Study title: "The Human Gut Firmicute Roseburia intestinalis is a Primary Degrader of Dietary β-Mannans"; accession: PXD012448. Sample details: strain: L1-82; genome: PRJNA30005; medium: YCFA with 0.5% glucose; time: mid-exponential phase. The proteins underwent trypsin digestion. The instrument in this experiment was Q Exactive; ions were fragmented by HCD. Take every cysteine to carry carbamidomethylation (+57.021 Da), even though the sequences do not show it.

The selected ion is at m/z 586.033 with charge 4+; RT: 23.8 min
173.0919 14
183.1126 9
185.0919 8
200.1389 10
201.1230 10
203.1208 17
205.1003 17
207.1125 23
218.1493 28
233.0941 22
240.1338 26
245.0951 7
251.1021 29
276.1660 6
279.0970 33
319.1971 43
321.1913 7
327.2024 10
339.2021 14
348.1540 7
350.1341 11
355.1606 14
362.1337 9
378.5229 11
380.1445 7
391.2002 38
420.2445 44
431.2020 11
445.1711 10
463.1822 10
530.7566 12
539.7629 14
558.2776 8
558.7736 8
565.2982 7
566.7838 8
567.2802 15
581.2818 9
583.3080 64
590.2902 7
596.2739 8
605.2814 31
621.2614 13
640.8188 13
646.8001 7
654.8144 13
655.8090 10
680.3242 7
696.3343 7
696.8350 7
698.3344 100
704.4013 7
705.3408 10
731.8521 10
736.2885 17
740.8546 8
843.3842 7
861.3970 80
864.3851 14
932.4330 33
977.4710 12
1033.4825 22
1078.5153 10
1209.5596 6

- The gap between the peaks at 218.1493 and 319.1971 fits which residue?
  Subtraction gives 101.0478, which matches the residue mass of threonine (T) (101.0477).

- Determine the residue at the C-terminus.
  K = lysine.

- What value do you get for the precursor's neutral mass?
  Mass (neutral) 2340.103 Da, computed as (m/z − 1.00728) × 4.

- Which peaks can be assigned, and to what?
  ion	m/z
y2	218.1493
y3	319.1971
y4	420.2445
y5	583.3080
y6	698.3344
y7	861.3970
y7^2+	431.2020
y8	932.4330
y9	1033.4825
y10^2+	566.7838
b2	240.1338
b3	355.1606
b5	621.2614
b6	736.2885
b7	864.3851
b8	977.4710
b9	1078.5153
b9^2+	539.7629
b10	1209.5596
b10^2+	605.2814
b11^2+	654.8144
b12^2+	705.3408
b13^2+	740.8546
y2-H2O	200.1389
y2-NH3	201.1230
y5-H2O	565.2982
y6-H2O	680.3242
y7-H2O	843.3842
b9-H2O^2+	530.7566
b10-H2O^2+	596.2739
b12-H2O^2+	696.3343
b13-H2O^2+	731.8521
TA internal	173.0919
TM-CO internal	205.1003
TM internal	233.0941
YD-CO internal	251.1021
YD internal	279.0970
AYD internal	350.1341
DYT-H2O internal	362.1337
DYT internal	380.1445
b12-H2O^2+ 13C	696.8350

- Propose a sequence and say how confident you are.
  (-17.03)-QKDEHDKITMVTAYDYTTAK, firm, 99%

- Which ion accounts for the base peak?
  That's y6 at m/z 698.3344, in other words the last 6 residues (DYTTAK), charge 1+.

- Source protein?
  3-methyl-2-oxobutanoate hydroxymethyltransferase (panB, C7GCJ1), residues 13 to 32.